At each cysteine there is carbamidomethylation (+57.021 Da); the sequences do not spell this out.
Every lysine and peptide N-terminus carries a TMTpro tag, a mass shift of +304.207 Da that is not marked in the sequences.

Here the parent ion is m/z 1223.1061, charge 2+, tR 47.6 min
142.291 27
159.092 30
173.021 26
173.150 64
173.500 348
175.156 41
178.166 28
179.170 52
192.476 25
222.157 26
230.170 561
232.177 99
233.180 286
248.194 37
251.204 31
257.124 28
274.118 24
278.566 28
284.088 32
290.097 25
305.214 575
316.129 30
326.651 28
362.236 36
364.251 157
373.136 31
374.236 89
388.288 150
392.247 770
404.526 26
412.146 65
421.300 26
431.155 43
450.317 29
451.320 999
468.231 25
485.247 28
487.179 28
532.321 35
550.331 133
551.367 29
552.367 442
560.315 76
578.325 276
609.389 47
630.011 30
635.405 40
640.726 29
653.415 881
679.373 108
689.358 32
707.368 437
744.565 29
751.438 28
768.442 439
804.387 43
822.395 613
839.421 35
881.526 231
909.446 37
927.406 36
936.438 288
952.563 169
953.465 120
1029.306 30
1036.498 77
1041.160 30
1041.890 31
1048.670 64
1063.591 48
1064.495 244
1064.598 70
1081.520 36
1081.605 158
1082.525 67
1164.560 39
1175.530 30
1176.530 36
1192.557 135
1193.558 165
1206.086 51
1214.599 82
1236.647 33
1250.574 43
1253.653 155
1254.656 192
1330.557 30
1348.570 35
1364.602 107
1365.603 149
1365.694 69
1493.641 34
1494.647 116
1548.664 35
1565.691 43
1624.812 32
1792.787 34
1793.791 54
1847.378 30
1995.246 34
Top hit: SWEDNQQGDEALDTTK
Confidence: very strong
Monoisotopic mass: 2444.1953 Da
Intensity explained: 71%
Backbone bonds with an ion: 14 of 15
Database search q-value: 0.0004
Protein match: SPARC/osteonectin, cwcv and kazal like domains proteoglycan 2 (Spock2, A0ABK0M3A9)
Protein positions: 72-87
Organism: Rattus norvegicus
Stretches of unproven order: G8-D9
Peak assignments: y1 +K at 451.320; y2 +T at 552.367; y3 +T at 653.415; y4 +D at 768.442; y5 +L at 881.526; y6 +A at 952.563; y7 +E at 1081.605; y9 +GD at 1253.653; b1 +S at 392.247; b2 +W at 578.325; b3 +E at 707.368; b4 +D at 822.395; b5 +N at 936.438; b6 +Q at 1064.495; b7 +Q at 1192.557; b9 +GD at 1364.602; b10 +E at 1493.641; b13 +ALD at 1792.787; y3-H2O at 635.405; y7-H2O at 1063.591; b2-H2O at 560.315; b3-H2O at 689.358; b4-H2O at 804.387; b7-NH3 at 1175.530; a1 at 364.251; a2 at 550.331; a3 at 679.373; a6 at 1036.498; a7 at 1164.560; parent-NH3²⁺ at 1214.599; int(QQ) at 257.124; int(WE) at 316.129; int(GDEA) at 373.136; int(WED) at 431.155; int(EDNQ) at 487.179; imm W at 159.092; whole tag at 305.214; b7-NH3 13C at 1176.530; b7 13C at 1193.558; y9 13C at 1254.656; b9 13C at 1365.603; b13 13C at 1793.791

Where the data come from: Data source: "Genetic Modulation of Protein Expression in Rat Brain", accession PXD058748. The sample analysed here came from Rattus norvegicus. Recorded for this sample: material: whole brain. Digestion was done with trypsin. Tandem mass spectra were obtained on Orbitrap Fusion by means of HCD fragmentation.